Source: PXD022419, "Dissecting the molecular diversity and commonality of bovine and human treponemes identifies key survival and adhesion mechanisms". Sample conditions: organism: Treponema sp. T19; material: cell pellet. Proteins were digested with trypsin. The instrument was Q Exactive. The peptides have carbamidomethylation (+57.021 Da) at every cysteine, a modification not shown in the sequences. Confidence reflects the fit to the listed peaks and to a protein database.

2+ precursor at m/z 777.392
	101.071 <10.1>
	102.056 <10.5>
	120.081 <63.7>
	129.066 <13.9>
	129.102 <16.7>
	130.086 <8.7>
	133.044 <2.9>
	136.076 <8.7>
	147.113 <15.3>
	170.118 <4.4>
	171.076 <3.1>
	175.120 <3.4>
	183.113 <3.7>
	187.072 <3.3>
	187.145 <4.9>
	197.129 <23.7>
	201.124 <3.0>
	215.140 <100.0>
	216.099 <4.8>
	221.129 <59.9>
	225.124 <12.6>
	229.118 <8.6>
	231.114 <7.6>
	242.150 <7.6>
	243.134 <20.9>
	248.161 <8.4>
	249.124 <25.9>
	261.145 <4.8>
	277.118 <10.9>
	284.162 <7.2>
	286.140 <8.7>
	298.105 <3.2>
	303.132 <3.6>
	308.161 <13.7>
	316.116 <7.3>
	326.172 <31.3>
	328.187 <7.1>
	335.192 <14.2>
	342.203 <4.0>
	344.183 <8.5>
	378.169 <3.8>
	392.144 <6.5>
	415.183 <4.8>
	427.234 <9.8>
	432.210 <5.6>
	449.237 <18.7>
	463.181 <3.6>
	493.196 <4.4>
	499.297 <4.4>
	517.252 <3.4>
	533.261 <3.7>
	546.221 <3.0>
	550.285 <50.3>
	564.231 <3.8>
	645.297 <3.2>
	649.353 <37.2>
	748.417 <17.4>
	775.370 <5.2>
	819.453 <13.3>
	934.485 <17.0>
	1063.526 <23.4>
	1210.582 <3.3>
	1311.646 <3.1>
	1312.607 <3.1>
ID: EITFEDAVVTNSTK
ID confidence: high, 99%
Molecular formula: C67H108N16O26; Theoretical neutral mass: 1552.7621 Da; Share of listed intensity explained: 80%; Bonds covered: 12 of 13; Peptide ends: one end was not made by the enzyme
Explained peaks:
	101.071 <10.1> "none"
	102.056 <10.5> "a1"
	120.081 <63.7> "imm(F)"
	129.066 <13.9> "none"
	129.102 <16.7> "y1-H2O"
	130.086 <8.7> "y1-NH3"
	133.044 <2.9> "none"
	136.076 <8.7> "none"
	147.113 <15.3> "y1"
	170.118 <4.4> "none"
	171.076 <3.1> "none"
	175.120 <3.4> "none"
	183.113 <3.7> "int. VT-H2O"
	187.072 <3.3> "int. DA"
	187.145 <4.9> "none"
	197.129 <23.7> "none"
	201.124 <3.0> "int. VT"
	215.140 <100.0> "a2"
	216.099 <4.8> "int. TN"
	221.129 <59.9> "int. TF-CO"
	225.124 <12.6> "b2-H2O"
	229.118 <8.6> "none"
	231.114 <7.6> "int. TF-H2O"
	242.150 <7.6> "none"
	243.134 <20.9> "b2"
	248.161 <8.4> "y2"
	249.124 <25.9> "int. TF"
	261.145 <4.8> "none"
	277.118 <10.9> "int. FE"
	284.162 <7.2> "none"
	286.140 <8.7> "int. DAV"
	298.105 <3.2> "int. EDA-H2O"
	303.132 <3.6> "int. TNS"
	308.161 <13.7> "none"
	316.116 <7.3> "int. EDA"
	326.172 <31.3> "b3-H2O"
	328.187 <7.1> "none"
	335.192 <14.2> "y3"
	342.203 <4.0> "none"
	344.183 <8.5> "b3"
	378.169 <3.8> "int. TFE"
	392.144 <6.5> "int. FED"
	415.183 <4.8> "int. EDAV"
	427.234 <9.8> "none"
	432.210 <5.6> "y4-NH3"
	449.237 <18.7> "y4"
	463.181 <3.6> "int. FEDA"
	493.196 <4.4> "int. TFED"
	499.297 <4.4> "none"
	517.252 <3.4> "none"
	533.261 <3.7> "y5-NH3"
	546.221 <3.0> "none"
	550.285 <50.3> "y5"
	564.231 <3.8> "none"
	645.297 <3.2> "none"
	649.353 <37.2> "y6"
	748.417 <17.4> "y7"
	775.370 <5.2> "none"
	819.453 <13.3> "y8"
	934.485 <17.0> "y9"
	1063.526 <23.4> "y10"
	1210.582 <3.3> "y11"
	1311.646 <3.1> "y12"
	1312.607 <3.1> "none"